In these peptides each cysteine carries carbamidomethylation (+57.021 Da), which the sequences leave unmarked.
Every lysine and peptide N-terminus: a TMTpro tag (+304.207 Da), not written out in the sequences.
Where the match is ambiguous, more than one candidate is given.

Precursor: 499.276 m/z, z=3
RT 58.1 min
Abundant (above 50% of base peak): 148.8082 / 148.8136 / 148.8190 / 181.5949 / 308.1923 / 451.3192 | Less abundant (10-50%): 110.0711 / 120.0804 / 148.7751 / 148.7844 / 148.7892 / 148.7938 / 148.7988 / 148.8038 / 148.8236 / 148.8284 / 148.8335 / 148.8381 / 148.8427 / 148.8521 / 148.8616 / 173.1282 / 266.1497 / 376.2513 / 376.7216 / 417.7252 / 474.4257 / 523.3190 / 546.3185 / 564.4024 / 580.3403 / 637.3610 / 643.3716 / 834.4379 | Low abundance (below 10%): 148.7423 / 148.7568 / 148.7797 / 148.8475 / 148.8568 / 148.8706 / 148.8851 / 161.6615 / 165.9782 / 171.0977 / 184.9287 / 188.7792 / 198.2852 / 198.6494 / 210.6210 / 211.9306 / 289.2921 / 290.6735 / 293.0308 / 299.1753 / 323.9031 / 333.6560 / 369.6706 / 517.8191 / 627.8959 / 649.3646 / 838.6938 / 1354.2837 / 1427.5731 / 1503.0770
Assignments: 451.32 [y_1], 376.25 [b_1], 580.34 [b_3], 523.32 [b_2], 120.08 [imm. F], 637.36 [b_4], 564.40 [y_2], 834.44 [b_6-H3PO4]
Shortlist:
* AFGGQS(ph)LK [0.99]
Modified residues: phosphorylation on S6 | Formula: C52[13C]14H109N12[15N]4O20P | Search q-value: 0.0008 | Taxon: Mus musculus | Residues the ladder does not order: Q5-S6

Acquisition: The material is from Mus musculus. Recorded for this sample: strain: Collaborative Cross strains (mixed in multiplex); material: heart; treatment: fasted 6 hours; extract: Fe-NTA phosphopeptide enrichment; multiplexed samples: male and female mice of 58 Collaborative Cross strains plus pooled reference. The peptides come from proteins digested with trypsin. Which fragmentation method? HCD.